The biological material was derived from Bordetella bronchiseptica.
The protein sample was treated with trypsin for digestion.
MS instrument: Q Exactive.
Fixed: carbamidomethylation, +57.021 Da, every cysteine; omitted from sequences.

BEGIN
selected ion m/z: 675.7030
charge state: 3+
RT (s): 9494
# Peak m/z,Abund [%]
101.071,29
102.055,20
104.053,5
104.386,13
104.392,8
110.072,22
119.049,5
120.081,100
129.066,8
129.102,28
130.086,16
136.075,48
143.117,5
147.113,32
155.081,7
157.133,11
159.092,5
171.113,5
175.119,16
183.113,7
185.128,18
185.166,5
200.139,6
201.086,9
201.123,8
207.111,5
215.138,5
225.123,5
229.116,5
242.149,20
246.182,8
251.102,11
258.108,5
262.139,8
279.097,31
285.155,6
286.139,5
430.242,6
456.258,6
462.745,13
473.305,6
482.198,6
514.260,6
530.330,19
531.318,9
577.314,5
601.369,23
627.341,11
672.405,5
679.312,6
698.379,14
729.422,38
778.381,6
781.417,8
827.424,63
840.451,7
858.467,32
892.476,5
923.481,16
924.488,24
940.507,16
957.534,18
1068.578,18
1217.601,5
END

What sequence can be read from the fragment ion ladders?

At charge 3+, a precursor m/z of 675.7030 gives a neutral mass of 2024.087 Da.

The y-ion series, read from the C-terminus, with a start of 19.018 (water plus a proton):
y1 147.113: +128.095 = K
y2 246.182: +99.069 = V
y? 473.305: +227.123 = a gap that could be A + R, or L/I + N, or Q + V
y? 530.330: +57.025 = G
y? 601.369: +71.039 = A
y? 672.405: +71.036 = A
y? 729.422: +57.017 = G
y? 858.467: +129.045 = E
y? 957.534: +99.067 = V
Gap between the last y ion and the whole peptide (MH+): 1067.56 = an unresolved gap

b series read N-terminus first; origin at a proton (1.007):
b2 200.139: +199.132 = a gap that could be A + K
b? 514.260: +314.121 = a gap that could be Q + W
b? 627.341: +113.081 = L/I
b? 698.379: +71.038 = A
b? 827.424: +129.045 = E
b? 940.507: +113.083 = L/I
b? 1068.578: +128.071 = Q

These singly charged ions give only part of the sequence: (199.132 Da)(314.121 Da)LAELQVEGAAG(227.123 Da)VK. Mass does not tell L from I, so L stands for either.

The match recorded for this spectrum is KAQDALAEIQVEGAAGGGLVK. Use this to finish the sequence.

Gap 199.132 -> KA (199.132)
Gap 314.121 -> QDA (314.123)
Gap 227.123 -> GGL (227.127)
Its calculated mass is 2024.090 Da, and the precursor gives 2024.087.

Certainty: confident, 99%
Ion assignments:
Imm-Q: 101.071
Imm-E: 102.055
y1-H2O: 129.102
y1-NH3: 130.086
y1: 147.113
b2-NH3: 183.113
b2: 200.139
y2: 246.182
internal-EGA: 258.108
internal-GGGL: 285.155
internal-VEG: 286.139
y5: 473.305
b5: 514.260
y6: 530.330
y7: 601.369
b6: 627.341
y8: 672.405
b7: 698.379
y9: 729.422
b8: 827.424
y10-H2O: 840.451
y10: 858.467
b9-NH3: 923.481
b9: 940.507
y11: 957.534
b10: 1068.578